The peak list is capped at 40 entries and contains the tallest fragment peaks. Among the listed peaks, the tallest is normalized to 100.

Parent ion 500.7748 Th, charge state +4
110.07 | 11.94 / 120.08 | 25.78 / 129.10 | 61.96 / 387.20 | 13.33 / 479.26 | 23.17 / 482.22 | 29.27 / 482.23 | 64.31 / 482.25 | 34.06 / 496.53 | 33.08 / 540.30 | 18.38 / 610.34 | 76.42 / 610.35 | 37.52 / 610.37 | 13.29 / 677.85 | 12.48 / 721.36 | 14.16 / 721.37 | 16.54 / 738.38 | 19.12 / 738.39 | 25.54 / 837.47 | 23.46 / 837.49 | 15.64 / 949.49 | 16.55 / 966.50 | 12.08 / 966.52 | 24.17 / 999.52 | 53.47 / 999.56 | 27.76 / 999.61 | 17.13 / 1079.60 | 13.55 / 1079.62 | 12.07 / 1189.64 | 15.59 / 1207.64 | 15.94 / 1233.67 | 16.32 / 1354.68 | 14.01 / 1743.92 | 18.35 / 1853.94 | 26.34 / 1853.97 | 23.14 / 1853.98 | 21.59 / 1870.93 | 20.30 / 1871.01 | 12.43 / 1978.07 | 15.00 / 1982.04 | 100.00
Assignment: KQFKNFQIEVQKGRYS 99%
Modifications: none
Precursor error: +3.1 ppm
Explained intensity: 42%
Bonds covered: 9 of 15
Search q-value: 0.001
Residues the ladder does not order: K1-Q2, F3-N5, G13-S16
Annotated peaks:
110.07 | 11.94 = ? / 120.08 | 25.78 = b2-H2O^2 / 129.10 | 61.96 = ? / 387.20 | 13.33 = b3-NH3 / 479.26 | 23.17 = ? / 482.22 | 29.27 = ? / 482.23 | 64.31 = y4 / 482.25 | 34.06 = ? / 496.53 | 33.08 = precursor-NH3^4 / 540.30 | 18.38 = y9^2 / 610.34 | 76.42 = y5 / 610.35 | 37.52 = ? / 610.37 | 13.29 = ? / 677.85 | 12.48 = y11^2 / 721.36 | 14.16 = y6-NH3 / 721.37 | 16.54 = ? / 738.38 | 19.12 = ? / 738.39 | 25.54 = y6 / 837.47 | 23.46 = y7 / 837.49 | 15.64 = ? / 949.49 | 16.55 = y8-NH3 / 966.50 | 12.08 = y8 / 966.52 | 24.17 = ? / 999.52 | 53.47 = ? / 999.56 | 27.76 = ? / 999.61 | 17.13 = ? / 1079.60 | 13.55 = y9 / 1079.62 | 12.07 = ? / 1189.64 | 15.59 = y10-H2O / 1207.64 | 15.94 = y10 / 1233.67 | 16.32 = ? / 1354.68 | 14.01 = y11 / 1743.92 | 18.35 = y14 / 1853.94 | 26.34 = ? / 1853.97 | 23.14 = y15-H2O / 1853.98 | 21.59 = ? / 1870.93 | 20.30 = ? / 1871.01 | 12.43 = ? / 1978.07 | 15.00 = ? / 1982.04 | 100.00 = ?

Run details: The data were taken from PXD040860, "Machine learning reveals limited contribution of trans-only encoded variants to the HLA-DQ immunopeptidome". The sample was obtained from Homo sapiens. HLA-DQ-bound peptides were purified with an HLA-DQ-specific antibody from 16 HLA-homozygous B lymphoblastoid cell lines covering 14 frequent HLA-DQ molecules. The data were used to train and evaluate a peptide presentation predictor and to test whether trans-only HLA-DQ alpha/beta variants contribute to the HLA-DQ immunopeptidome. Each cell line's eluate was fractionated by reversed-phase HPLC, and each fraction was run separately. Recorded for this sample: run type: fraction series; strain: IHW09013; material: HLA-homozygous B lymphoblastoid cells; medium: RPMI with 15% fetal bovine serum and sodium pyruvate; extract: HLA-DQ-bound peptides (SPVL3 antibody affinity eluate); fraction: RP-HPLC fraction 19. Prep note: protease digestion skipped. MS used: TripleTOF 5600.